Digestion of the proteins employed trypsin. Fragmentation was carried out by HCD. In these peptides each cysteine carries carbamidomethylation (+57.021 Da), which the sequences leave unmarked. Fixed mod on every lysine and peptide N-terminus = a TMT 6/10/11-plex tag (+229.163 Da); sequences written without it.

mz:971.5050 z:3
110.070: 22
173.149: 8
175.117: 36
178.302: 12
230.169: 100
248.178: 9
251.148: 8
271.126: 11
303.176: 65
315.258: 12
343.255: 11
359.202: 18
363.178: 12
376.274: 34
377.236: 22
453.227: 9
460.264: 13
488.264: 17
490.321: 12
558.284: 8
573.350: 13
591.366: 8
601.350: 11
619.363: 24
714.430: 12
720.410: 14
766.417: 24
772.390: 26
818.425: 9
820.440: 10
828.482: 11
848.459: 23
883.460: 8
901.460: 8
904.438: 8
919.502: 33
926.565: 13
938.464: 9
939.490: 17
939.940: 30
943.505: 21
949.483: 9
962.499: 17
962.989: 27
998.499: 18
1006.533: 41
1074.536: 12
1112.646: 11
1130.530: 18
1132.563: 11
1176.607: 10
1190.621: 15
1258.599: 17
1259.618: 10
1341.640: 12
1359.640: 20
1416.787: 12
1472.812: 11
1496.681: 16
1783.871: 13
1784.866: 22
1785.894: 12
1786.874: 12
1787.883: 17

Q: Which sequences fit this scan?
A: {"FIETQASPSILHTQTQEGPLSDQR": "99%"}

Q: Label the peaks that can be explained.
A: Imm-H (110.070), y1 (175.117), cleaved tag (230.169), int LH (251.148), y2 (303.176), b1 (377.236), b2 (490.321), a3 (591.366), b3-H2O (601.350), b3 (619.363), b4 (720.410), y7 (772.390), b5 (848.459), b14-NH3^2+ (883.460), b6 (919.502), b7 (1006.533), y10 (1130.530), b9 (1190.621), y11 (1258.599), y23-H2O^2+ (1259.618), y12-H2O (1341.640), y12 (1359.640), b11 (1416.787), y13 (1496.681)

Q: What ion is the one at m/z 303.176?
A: The identity of the m/z 303.176 peak is y2: the last 2 residues (QR), charge 1+.

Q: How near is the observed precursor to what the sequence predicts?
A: That is an error of +1.8 ppm, since the calculated m/z is 971.5032.

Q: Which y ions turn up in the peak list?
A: y1, y2, y7, y10, y11, y12 and y13.